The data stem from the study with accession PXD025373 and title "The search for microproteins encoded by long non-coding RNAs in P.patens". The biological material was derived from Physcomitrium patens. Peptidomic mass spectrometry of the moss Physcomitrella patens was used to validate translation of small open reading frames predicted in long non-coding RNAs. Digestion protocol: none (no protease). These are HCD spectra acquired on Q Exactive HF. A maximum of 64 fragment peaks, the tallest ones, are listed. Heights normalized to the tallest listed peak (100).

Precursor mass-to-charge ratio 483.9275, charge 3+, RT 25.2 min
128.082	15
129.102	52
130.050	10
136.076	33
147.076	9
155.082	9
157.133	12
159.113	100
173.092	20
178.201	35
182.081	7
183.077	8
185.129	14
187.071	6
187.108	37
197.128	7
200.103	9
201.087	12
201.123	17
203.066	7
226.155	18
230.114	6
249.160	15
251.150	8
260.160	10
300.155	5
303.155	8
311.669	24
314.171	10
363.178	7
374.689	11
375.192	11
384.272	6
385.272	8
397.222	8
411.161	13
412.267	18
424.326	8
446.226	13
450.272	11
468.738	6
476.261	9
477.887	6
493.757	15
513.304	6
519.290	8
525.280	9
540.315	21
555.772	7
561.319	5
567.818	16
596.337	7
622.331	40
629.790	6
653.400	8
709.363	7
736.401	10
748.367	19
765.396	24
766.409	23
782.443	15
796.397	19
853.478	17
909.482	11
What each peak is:
* 159.113 = a2
* 622.331 = y6
* 187.108 = b2
* 311.669 = y6++
* 796.397 = y8
* 567.818 = y11++
* 909.482 = y9
* 260.160 = y2
* 130.050 = y1-NH3
* 525.280 = y5
* 147.076 = y1
* 476.261 = int(PGAHL)
* 519.290 = y10++
* 397.222 = y3
* 303.155 = y6-NH3++
* 709.363 = y7
* 363.178 = int(PGAH)
* 513.304 = int(PKLSS)
Proposed peptide: SVEPKLSSPGAHLQ [99%]
Calculated mass: 1448.7623 Da
Mass error: -1.2 ppm
Share of listed intensity explained: 36%
Bonds covered: 11 of 13